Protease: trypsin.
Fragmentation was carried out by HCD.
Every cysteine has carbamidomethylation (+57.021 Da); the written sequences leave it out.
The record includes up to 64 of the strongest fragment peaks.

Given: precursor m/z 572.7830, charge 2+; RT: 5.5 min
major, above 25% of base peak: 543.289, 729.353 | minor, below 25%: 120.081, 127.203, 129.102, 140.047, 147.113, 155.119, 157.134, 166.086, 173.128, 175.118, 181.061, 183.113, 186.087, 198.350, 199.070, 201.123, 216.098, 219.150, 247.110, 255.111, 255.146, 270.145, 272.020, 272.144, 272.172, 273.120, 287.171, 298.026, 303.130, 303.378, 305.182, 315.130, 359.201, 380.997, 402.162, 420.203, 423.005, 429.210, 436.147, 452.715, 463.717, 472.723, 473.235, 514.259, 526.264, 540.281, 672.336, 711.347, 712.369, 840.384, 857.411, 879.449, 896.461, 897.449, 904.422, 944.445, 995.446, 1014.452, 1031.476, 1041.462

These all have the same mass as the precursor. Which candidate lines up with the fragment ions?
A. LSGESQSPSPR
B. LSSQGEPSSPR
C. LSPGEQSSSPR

B
Matched ions (b and y): 9 for A, 14 for B and 7 for C.

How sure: confident
Identified fragments:
y(1)	175.118
y(2)	272.172
y(3)	359.201
y(5)	543.289
y(5)²⁺	272.144
y(6)	672.336
y(7)	729.353
y(8)	857.411
y(8)²⁺	429.210
y(9)	944.445
y(9)²⁺	472.723
y(10)	1031.476
b(2)	201.123
b(5)	473.235
y(2)-NH3	255.146
y(5)-NH3	526.264
y(7)-H2O	711.347
y(8)-NH3	840.384
y(8)-H2O²⁺	420.203
y(9)-H2O²⁺	463.717
y(10)-NH3	1014.452
b(2)-H2O	183.113
b(3)-H2O	270.145
a(2)	173.128
int. QG	186.087
int. SQ	216.098
int. SQG	273.120
int. SSQ	303.130
int. QGE	315.130
int. SQGE	402.162